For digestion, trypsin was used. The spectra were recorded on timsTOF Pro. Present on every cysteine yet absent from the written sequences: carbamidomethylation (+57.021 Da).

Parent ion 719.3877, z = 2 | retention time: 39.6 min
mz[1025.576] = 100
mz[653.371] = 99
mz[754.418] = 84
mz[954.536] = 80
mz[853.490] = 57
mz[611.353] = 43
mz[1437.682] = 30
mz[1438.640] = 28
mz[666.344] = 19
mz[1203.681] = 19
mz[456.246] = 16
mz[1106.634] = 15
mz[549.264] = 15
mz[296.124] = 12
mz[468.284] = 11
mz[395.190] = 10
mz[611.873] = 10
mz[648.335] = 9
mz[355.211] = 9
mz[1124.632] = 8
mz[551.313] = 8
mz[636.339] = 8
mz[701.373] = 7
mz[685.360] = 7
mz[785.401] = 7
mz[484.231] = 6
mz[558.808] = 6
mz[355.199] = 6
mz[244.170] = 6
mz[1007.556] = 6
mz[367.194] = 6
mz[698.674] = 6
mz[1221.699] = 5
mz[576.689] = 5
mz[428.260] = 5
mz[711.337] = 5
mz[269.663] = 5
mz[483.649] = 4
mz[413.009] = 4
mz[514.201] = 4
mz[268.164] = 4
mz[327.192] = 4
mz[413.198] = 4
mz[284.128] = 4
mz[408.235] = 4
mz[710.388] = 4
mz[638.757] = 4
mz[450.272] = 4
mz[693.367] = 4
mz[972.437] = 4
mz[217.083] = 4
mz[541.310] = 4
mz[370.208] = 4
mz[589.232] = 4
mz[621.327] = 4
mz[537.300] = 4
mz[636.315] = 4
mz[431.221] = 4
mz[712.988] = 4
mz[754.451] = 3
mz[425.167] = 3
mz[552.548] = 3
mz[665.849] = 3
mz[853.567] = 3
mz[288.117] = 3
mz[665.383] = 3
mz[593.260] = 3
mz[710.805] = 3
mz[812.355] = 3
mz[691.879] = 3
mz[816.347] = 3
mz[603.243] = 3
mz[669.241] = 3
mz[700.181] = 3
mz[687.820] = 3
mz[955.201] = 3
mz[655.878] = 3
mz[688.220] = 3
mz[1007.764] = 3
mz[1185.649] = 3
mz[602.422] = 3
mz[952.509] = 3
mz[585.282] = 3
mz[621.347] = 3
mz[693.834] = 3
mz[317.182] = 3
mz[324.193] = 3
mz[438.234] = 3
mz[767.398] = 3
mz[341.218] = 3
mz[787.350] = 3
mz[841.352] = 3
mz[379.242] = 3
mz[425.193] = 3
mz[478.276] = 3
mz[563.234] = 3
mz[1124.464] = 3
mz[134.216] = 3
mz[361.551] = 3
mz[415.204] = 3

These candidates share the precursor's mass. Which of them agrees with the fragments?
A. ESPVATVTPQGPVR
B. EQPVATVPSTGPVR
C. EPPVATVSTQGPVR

Pick A, ESPVATVTPQGPVR. Match counts for b and y ions: 14 for A, 1 for B and 1 for C.

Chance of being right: 99%
Fragment matches: 217.083 -> b2+, 268.164 -> int(PVA), 296.124 -> b3-H2O+, 355.199 -> int(SPVA), 395.190 -> b4-H2O+, 413.198 -> b4+, 428.260 -> y4+, 456.246 -> a5+, 468.284 -> int(PVATV), 484.231 -> b5+, 585.282 -> b6+, 611.353 -> y12++, 636.339 -> y6-NH3+, 653.371 -> y6+, 666.344 -> b7-H2O+, 710.388 -> precursor-H2O++, 754.418 -> y7+, 767.398 -> b8-H2O+, 785.401 -> b8+, 853.490 -> y8+, 954.536 -> y9+, 1007.556 -> y10-H2O+, 1025.576 -> y10+, 1106.634 -> y11-H2O+, 1124.632 -> y11+, 1203.681 -> y12-H2O+, 1221.699 -> y12+